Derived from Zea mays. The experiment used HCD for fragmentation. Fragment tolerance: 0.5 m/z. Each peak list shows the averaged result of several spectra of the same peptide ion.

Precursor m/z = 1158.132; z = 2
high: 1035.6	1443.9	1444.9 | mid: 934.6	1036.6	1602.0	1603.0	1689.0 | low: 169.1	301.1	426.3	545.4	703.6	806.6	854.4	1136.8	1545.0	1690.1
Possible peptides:
  AALVASNSGTPVVITSGSASGSIIR | 0.90
PTMs: none | Matched intensity: 90% | Bond coverage: 9 of 24 | Stretches of unproven order: A1-A5, S6-N7, P11-I14, S16-S18, A19-S20, G21-R25
What each peak is:
y15	1443.9
y15 13C	1444.9
y11	1035.6
y11 13C	1036.6
y17	1602.0
y10	934.6
y17 13C	1603.0
y18	1689.0
y5	545.4
y18 13C	1690.1
b5	426.3
b10-H2O	854.4
y16	1545.0
y7	703.6